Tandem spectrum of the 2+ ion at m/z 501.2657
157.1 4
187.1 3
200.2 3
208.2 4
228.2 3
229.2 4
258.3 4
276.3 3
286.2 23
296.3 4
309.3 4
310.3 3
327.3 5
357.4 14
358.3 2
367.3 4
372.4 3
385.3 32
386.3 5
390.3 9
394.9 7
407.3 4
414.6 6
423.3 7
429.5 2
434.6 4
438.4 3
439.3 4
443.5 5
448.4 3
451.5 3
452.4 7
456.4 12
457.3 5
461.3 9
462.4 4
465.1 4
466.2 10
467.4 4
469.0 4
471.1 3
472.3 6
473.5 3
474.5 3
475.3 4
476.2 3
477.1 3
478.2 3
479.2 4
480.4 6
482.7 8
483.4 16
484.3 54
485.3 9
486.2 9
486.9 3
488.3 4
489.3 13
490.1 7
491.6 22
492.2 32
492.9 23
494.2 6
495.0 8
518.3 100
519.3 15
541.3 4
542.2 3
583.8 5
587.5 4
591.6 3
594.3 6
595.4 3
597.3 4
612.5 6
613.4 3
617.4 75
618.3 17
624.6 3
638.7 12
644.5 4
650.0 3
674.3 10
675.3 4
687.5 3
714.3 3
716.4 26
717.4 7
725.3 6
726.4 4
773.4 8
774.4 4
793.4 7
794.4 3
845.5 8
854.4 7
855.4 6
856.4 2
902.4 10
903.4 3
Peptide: VGEVVGANEK (0.99)
Elemental formula: C42H72N12O16; Theoretical neutral mass: 1000.5189 Da; Mass error: -2.1 ppm; Matched intensity: 53%; Bonds covered: 8 of 9; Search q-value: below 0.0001
Fragment annotation:
mz,ion
157.1,b2
276.3,y2
286.2,b3
367.3,b4-H2O
385.3,b4
386.3,b4+i
390.3,y3
461.3,y4
466.2,b5-H2O
467.4,b5-H2O+i
484.3,b5
485.3,b5+i
492.2,prec-H2O(2+)
518.3,y5
519.3,y5+i
541.3,b6
617.4,y6
618.3,y6+i
716.4,y7
717.4,y7+i
845.5,y8
902.4,y9
903.4,y9+i

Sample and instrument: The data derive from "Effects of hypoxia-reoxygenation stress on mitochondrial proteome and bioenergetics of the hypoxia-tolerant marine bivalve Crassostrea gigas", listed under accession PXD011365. The sample comes from Magallana gigas. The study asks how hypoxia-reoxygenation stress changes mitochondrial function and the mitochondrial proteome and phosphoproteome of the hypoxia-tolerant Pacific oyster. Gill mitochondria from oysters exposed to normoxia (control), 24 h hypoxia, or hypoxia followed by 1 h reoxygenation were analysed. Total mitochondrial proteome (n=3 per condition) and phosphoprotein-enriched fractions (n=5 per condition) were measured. Experimental condition: material: gill mitochondria; extract: phosphoprotein-enriched mitochondrial proteins. Cleavage enzyme: trypsin. Low-resolution MS/MS; allow 0.5 m/z on fragment masses.